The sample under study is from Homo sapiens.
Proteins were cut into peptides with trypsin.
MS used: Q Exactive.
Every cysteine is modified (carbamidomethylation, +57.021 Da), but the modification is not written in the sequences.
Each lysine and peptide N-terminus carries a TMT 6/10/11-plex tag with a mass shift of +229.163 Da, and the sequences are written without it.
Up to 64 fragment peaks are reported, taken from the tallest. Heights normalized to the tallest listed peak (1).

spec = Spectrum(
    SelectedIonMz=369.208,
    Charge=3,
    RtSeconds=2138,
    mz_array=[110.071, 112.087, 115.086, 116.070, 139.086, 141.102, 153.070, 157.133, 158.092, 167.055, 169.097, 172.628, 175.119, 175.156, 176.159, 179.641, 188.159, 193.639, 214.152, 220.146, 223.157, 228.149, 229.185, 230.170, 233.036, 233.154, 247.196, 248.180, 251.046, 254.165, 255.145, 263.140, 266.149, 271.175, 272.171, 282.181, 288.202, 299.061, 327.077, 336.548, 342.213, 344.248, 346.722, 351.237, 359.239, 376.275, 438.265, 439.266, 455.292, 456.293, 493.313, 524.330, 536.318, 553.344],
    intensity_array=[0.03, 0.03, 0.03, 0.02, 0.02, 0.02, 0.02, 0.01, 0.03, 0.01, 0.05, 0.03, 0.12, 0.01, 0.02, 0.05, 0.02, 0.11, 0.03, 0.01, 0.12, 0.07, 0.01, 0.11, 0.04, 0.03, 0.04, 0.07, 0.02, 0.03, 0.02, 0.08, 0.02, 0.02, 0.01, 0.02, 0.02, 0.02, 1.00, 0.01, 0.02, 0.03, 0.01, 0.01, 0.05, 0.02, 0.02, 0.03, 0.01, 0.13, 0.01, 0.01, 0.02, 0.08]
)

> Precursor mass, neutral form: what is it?
Neutral mass: 1104.602 Da; formula: (m/z − 1.00728) × 3.

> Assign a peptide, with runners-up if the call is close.
RS[Phospho]PPAIR
Chance of being right: 0.99

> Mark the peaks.
Imm-R-NH3 (112.09), y1-NH3+ (158.09), y1+ (175.12), b1++ (193.64), b2-H3PO4++ (228.15), intact tag (230.17), int. PPA (266.15), y2-NH3+ (271.18), int. PAI (282.18), y2+ (288.20), parent-H3PO4+++ (336.55), y3-NH3+ (342.21), y3+ (359.24), y4-NH3+ (439.27), b2-H3PO4+ (455.29), y4+ (456.29), y5-NH3+ (536.32), y5+ (553.34)

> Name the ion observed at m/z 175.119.
At m/z 175.119: y1+, corresponding to the last residue (R), charge 1+.

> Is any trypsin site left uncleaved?
The peptide has 1, after R1.